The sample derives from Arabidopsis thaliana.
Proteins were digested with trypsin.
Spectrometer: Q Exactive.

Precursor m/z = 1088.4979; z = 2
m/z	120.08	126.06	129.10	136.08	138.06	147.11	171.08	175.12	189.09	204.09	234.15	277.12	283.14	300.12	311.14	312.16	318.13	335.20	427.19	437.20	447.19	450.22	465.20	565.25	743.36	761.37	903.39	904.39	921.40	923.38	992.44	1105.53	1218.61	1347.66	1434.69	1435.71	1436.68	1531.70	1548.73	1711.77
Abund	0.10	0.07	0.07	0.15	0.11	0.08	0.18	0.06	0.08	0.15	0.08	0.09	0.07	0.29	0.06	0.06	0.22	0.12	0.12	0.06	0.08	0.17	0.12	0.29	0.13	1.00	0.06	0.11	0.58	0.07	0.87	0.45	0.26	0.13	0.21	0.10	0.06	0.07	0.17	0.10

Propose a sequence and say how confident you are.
{"STEFYNSELIAC[Carbamidomethyl]PVDDTSK": 0.99}

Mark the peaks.
120.08: imm. F
129.10: y1-H2O
136.08: imm. Y
147.11: y1
171.08: b2-H2O
189.09: b2
234.15: y2
277.12: int EF
283.14: int FY-CO
300.12: b3-H2O
311.14: int FY
312.16: int PVD
318.13: b3
335.20: y3
427.19: int PVDD
437.20: a4
447.19: b4-H2O
450.22: y4
465.20: b4
565.25: y5
743.36: y7-H2O
761.37: y7
903.39: y8-H2O
921.40: y8
992.44: y9
1105.53: y10
1218.61: y11
1347.66: y12
1434.69: y13
1531.70: y14-NH3
1548.73: y14

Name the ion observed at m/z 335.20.
The signal at m/z 335.20 corresponds to y3, namely the last 3 residues (TSK), charge 1+.

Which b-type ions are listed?
b2, b3 and b4.